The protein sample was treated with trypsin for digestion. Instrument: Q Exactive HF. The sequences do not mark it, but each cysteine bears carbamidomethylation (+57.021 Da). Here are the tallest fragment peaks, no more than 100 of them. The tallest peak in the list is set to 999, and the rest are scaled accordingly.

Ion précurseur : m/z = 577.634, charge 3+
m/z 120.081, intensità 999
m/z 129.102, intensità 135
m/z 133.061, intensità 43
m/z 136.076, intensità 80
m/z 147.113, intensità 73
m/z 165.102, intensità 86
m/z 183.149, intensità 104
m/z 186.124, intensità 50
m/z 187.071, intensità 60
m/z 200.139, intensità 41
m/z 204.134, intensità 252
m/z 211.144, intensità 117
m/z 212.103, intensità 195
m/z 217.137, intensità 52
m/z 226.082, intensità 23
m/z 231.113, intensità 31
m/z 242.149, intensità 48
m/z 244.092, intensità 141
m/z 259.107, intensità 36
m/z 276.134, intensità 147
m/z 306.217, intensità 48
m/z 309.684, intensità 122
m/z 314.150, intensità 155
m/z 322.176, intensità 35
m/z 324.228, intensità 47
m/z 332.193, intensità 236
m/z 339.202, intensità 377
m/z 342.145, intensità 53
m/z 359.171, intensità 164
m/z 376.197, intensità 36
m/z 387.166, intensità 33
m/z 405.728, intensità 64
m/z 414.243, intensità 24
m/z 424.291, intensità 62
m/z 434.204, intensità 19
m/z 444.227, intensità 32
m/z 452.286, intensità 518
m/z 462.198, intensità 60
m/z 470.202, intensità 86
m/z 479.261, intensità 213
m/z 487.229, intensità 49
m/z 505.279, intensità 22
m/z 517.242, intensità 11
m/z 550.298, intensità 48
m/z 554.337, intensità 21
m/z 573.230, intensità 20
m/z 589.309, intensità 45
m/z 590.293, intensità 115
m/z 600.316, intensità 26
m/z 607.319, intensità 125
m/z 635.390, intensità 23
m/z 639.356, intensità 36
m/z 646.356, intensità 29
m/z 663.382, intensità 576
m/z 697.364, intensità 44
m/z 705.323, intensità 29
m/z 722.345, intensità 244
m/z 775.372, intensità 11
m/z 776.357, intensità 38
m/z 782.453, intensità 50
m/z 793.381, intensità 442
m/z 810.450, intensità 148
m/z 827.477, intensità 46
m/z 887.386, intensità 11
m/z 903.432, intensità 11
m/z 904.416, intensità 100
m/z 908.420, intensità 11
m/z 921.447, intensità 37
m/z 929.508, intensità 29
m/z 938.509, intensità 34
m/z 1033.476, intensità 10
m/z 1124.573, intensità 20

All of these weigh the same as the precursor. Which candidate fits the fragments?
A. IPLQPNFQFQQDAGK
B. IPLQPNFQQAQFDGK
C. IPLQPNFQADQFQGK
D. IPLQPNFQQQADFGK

C, i.e. IPLQPNFQADQFQGK.

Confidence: 0.98
Peak labels: {"120.08": "imm. F", "129.10": "y1-H2O", "147.11": "y1", "183.15": "a2", "186.12": "y2-H2O", "187.07": "int. AD", "204.13": "y2", "211.14": "b2", "212.10": "int. PN", "242.15": "int. LQ", "244.09": "int. DQ", "276.13": "int. FQ", "306.22": "b3-H2O", "324.23": "b3", "332.19": "y3", "339.20": "int. PLQ", "359.17": "int. PNF", "424.29": "a4", "452.29": "b4", "462.20": "int. FQAD", "479.26": "y4", "487.23": "int. QPNF", "550.30": "int. PLQPN", "590.29": "y5-NH3", "607.32": "y5", "635.39": "a6", "646.36": "b6-NH3", "663.38": "b6", "697.36": "int. PLQPNF", "705.32": "y6-NH3", "722.35": "y6", "775.37": "y7-H2O", "776.36": "y7-NH3", "782.45": "a7", "793.38": "y7", "810.45": "b7", "903.43": "y8-H2O", "904.42": "y8-NH3", "921.45": "y8", "938.51": "b8", "1124.57": "b10"}